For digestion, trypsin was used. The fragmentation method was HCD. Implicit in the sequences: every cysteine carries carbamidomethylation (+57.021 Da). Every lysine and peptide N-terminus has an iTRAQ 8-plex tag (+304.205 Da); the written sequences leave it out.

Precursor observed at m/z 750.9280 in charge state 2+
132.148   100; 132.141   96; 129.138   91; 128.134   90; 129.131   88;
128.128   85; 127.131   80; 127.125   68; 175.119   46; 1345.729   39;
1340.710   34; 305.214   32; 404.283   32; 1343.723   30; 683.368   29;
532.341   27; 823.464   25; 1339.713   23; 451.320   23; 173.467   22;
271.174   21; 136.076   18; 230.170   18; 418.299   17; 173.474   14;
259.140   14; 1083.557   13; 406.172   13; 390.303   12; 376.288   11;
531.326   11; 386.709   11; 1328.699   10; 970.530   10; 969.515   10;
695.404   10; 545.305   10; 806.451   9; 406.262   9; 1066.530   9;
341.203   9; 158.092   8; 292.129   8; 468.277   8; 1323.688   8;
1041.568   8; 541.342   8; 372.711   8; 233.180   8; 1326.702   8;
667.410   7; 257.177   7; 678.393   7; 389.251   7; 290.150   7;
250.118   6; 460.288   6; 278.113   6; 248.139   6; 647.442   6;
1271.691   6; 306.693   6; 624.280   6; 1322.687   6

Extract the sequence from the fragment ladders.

The precursor ion at m/z 750.9280 carries charge 2+, so its neutral mass is 1499.841 Da.

Here is the y series, read from the C-terminus and starting from water plus a proton (19.018):
y1 175.119: +156.101 = R
y3 389.251: +214.132 = possibly L/I + T
y4 460.288: +71.037 = A
y5 531.326: +71.038 = A
y6 678.393: +147.067 = F
y7 806.451: +128.058 = Q
y8 969.515: +163.064 = Y
y9 1083.557: +114.042 = N
Beyond the last y ion, up to the whole peptide (MH+): 417.29 = L/I with the terminal +304.21

Beginning at a proton (1.007), read the b ions from the N-terminus:
b1 418.299: +417.292 = L/I with the terminal +304.21
b2 532.341: +114.042 = N
b3 695.404: +163.063 = Y
b4 823.464: +128.060 = Q
b5 970.530: +147.066 = F
b6 1041.568: +71.038 = A

These steps get as far as LNYQFAA{214.132}R, leaving the gaps open. Leu and Ile weigh the same, so both are written L.

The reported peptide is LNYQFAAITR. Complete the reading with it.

IT accounts for the 214.132 gap (calc. 214.132).
Total: 1499.840 Da calculated, 1499.841 Da from the precursor.

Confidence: 99%
Peaks accounted for: 175.119 y1; 305.214 whole tag; 532.341 b2; 823.464 b4; 136.076 Y immonium; 418.299 b1; 259.140 y2-NH3; 1083.557 y9; 390.303 a1; 531.326 y5; 970.530 b5; 969.515 y8; 695.404 b3; 806.451 y7; 1066.530 y9-NH3; 158.092 y1-NH3; 1041.568 b6; 667.410 a3; 678.393 y6; 389.251 y3; 460.288 y4